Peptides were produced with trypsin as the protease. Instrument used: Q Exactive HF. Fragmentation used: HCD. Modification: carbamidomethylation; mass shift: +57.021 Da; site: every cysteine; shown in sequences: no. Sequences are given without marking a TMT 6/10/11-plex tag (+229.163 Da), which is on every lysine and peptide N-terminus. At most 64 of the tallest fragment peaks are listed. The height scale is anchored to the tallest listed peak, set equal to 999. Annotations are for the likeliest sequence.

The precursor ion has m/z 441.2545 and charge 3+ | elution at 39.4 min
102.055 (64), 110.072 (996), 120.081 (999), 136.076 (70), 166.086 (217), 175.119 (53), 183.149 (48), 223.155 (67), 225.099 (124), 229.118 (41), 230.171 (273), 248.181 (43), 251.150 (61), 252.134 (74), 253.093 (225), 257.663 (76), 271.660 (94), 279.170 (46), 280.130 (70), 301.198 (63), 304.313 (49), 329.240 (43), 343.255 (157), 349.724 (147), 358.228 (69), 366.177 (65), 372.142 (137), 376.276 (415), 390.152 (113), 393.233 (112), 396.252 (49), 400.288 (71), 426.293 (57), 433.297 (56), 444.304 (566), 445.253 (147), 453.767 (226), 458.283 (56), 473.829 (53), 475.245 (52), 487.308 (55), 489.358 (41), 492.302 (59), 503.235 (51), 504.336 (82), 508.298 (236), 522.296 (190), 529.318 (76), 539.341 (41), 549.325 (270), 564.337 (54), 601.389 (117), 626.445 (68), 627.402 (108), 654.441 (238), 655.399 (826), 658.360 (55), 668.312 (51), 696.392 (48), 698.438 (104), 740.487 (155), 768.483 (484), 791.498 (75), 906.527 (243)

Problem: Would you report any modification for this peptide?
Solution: Negative.

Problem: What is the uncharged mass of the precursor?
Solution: (m/z − 1.00728) × 3 = 1320.742 Da.

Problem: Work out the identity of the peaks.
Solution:
| m/z | ion |
|---|---|
| 166.09 | y1 +F |
| 279.17 | y2 +I |
| 668.31 | y5 +HDH |
| 343.26 | b1 +L |
| 444.30 | b2 +T |
| 654.44 | b4 +PI |
| 791.50 | b5 +H |
| 396.25 | b5++ |
| 906.53 | b6 +D |
| 453.77 | b6++ |
| 522.30 | b7++ +H |
| 426.29 | b2-H2O |
| 626.45 | a4 |
| 223.16 | int(IH-CO) |
| 225.10 | int(HD-CO) |
| 251.15 | int(IH) |
| 253.09 | int(HD) |
| 366.18 | int(IHD) |
| 390.15 | int(HDH) |
| 503.24 | int(IHDH) |
| 110.07 | imm(H) |
| 120.08 | imm(F) |
| 230.17 | whole tag |

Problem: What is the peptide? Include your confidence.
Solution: {"LTPIHDHIF": "near certain, 99%"}

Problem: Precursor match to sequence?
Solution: Error +1.8 ppm vs. calculated m/z 441.2537.